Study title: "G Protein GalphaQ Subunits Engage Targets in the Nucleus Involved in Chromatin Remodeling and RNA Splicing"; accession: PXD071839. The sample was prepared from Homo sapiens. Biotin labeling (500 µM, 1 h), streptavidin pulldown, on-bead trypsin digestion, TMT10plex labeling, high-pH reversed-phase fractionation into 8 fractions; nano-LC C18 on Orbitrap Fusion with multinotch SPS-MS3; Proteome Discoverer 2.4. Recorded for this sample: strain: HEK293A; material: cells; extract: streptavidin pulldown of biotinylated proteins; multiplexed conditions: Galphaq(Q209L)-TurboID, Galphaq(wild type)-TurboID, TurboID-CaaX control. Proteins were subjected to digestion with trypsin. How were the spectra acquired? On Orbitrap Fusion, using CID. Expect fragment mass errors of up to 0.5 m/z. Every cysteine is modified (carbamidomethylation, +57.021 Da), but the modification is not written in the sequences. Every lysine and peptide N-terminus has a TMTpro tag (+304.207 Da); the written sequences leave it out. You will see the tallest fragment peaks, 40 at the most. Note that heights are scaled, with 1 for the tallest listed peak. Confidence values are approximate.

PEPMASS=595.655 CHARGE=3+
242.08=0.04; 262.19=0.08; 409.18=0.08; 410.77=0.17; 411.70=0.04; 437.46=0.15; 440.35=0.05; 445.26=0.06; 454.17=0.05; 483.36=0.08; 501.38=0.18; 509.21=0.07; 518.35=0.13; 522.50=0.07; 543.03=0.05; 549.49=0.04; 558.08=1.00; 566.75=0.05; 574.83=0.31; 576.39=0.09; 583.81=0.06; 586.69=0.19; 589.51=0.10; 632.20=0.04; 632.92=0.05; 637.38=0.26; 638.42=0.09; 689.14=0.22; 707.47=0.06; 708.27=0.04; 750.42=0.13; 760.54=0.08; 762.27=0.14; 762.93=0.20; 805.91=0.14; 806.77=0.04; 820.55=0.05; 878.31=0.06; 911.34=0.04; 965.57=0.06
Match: AAEMLSQLDLFSR
ID confidence: firm, 99%
Not ruled out: nothing close
Elemental formula: C72[13C]7H130N18[15N]2O24S | Matched intensity: 44% | Cleavages seen: 8 of 12 | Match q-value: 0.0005 | Protein: Immunoglobulin-binding protein 1 (IGBP1, P78318) | Measured neutral mass: 1783.943 Da | Residues whose order the peaks leave open: A1-E3, S6-Q7, D9-L10
Annotated peaks: 262.19 is y2, 409.18 is y3, 410.77 is b5^2, 445.26 is b6-18^2, 483.36 is y8^2, 518.35 is b7^2, 574.83 is b8^2, 576.39 is b3, 637.38 is y5, 638.42 is y5 iso1, 689.14 is b10^2, 707.47 is b4, 750.42 is y6, 762.27 is b11^2, 805.91 is b12^2, 820.55 is b5, 965.57 is y8